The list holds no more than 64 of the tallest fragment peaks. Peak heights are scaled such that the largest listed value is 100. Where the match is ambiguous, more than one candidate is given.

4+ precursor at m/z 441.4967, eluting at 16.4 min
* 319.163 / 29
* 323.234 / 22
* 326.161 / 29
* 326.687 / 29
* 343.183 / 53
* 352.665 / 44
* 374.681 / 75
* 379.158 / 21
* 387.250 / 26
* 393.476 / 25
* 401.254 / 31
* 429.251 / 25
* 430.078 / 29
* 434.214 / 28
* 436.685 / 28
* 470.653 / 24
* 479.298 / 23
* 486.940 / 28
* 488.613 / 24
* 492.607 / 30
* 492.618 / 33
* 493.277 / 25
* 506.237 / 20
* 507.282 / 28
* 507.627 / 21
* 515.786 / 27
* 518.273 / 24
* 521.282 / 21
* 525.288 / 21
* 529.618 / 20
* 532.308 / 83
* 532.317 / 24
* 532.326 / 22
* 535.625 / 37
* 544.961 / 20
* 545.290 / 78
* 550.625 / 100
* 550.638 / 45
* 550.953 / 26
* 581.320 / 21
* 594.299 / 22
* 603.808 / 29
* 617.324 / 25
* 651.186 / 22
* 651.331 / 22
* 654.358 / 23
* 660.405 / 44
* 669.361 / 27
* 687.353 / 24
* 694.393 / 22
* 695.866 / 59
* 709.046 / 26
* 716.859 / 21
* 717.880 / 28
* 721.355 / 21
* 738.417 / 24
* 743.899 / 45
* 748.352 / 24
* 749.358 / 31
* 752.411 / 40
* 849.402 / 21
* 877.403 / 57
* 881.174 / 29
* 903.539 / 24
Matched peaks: 550.625 (y13+++); 532.308 (y5+); 743.899 (b12-NH3++); 660.405 (y6+); 752.411 (b12++); 401.254 (internal KSKG); 507.282 (y9-NH3++); 434.214 (internal RYN); 387.250 (y7++); 488.613 (y12+++); 654.358 (y11++); 651.331 (b10-NH3++)
Candidates, best first:
1) IWRYNQELKSKGIQ, high
Mods: none
Formula: C80H127N23O22
Cleavages seen: 7 of 13
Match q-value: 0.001
Protein: Mitochondrial pyruvate carrier 2 (Mpc2, Q9D023)
Residues: 114-127
Observed mass: 1761.958 Da
Residues the ladder does not order: Y4-E7, S10-G12, I13-Q14

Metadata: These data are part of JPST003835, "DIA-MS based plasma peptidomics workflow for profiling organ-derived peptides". This sample is of Mus musculus origin. Experimental condition: material: hippocampus; extract: endogenous peptide extract. Which protease was used? None; the peptides were measured undigested. The instrument in this experiment was timsTOF HT.